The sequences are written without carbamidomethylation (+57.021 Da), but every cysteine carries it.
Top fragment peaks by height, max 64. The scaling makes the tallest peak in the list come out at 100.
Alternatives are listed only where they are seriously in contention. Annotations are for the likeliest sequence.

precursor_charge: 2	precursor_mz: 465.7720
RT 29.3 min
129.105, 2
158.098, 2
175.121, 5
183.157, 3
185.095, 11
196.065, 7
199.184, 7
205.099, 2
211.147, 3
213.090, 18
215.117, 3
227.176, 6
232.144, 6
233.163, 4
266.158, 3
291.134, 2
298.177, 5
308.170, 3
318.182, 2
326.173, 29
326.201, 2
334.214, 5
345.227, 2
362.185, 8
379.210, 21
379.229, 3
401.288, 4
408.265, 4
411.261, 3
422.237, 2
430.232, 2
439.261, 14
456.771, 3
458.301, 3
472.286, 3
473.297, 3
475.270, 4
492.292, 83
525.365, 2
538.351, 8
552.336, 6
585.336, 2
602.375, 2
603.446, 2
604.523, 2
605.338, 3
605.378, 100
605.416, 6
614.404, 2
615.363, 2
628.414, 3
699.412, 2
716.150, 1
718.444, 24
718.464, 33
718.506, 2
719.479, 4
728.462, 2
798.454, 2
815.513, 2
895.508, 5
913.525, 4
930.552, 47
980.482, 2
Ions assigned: 175.12 -> y_1 +R, 232.14 -> y_2 +G, 379.21 -> y_3 +F, 492.29 -> y_4 +L, 605.38 -> y_5 +I, 718.46 -> y_6 +I, 815.51 -> y_7 +P, 408.27 -> y_7 2+, 213.09 -> b_2 +DP, 326.17 -> b_3 +I, 439.26 -> b_4 +I, 552.34 -> b_5 +L, 699.41 -> b_6 +F, 215.12 -> y_2-NH3, 362.19 -> y_3-NH3, 475.27 -> y_4-NH3, 185.10 -> a_2, 298.18 -> a_3, 411.26 -> a_4, 456.77 -> p-H2O 2+, 930.55 -> p, 199.18 -> internal II-CO, 205.10 -> internal FG, 211.15 -> internal PI, 227.18 -> internal II, 318.18 -> internal LFG
Putative peptide: DPIILFGR (confidence 0.99)
Chemical formula: C44H71N11O11; Calculated mass: 929.5335 Da; Precursor mass error: -4.3 ppm; Intensity explained: 76%; Bond coverage: 7 of 7; Measured neutral mass: 929.529 Da; Residues whose order the peaks leave open: none

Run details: This one is from Taenia hydatigena. Proteolysis was carried out with trypsin. Instrument | TripleTOF 5600.